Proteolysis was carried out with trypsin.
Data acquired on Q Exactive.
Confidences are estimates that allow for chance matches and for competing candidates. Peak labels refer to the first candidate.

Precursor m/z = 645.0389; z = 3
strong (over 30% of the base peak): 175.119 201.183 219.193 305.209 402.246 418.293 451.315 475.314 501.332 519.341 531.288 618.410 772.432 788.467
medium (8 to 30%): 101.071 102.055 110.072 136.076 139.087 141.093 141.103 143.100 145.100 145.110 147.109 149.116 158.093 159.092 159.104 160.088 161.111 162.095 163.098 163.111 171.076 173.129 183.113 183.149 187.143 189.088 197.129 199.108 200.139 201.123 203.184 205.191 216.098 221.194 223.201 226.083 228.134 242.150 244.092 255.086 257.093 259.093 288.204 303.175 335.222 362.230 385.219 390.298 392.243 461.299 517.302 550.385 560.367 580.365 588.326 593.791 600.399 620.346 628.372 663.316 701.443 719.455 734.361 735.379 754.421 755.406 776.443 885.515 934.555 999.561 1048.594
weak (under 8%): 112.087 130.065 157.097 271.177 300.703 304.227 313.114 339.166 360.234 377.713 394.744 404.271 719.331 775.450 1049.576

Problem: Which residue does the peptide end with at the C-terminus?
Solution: Arginine, i.e. R.

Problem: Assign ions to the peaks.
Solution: 101.071 is immonium Q | 102.055 is immonium E | 112.087 is immonium R-17 | 158.093 is y_1-17 | 171.076 is int TS-18 | 173.129 is int TV-28 | 175.119 is y_1 | 183.113 is int TV-18 | 189.088 is int TS | 200.139 is int NL-28 | 201.123 is int TV | 216.098 is int SQ | 226.083 is int EN-18 | 228.134 is int NL | 242.150 is int LQ | 244.092 is int EN | 271.177 is y_2-17 | 288.204 is y_2 | 377.713 is y_6-18^2 | 385.219 is y_3-17 | 390.298 is a_1 | 402.246 is y_3 | 418.293 is b_1 | 501.332 is b_2-18 | 519.341 is b_2 | 531.288 is y_4 | 600.399 is b_3-18 | 618.410 is b_3 | 701.443 is b_4-18 | 719.455 is b_4 | 754.421 is y_6-18 | 755.406 is y_6-17 | 772.432 is y_6 | 885.515 is y_7 | 934.555 is b_6 | 999.561 is y_8 | 1048.594 is b_7

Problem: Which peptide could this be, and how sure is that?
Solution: {"[iTRAQ8plex]-LTVTSQNLQLENLR": "near certain"}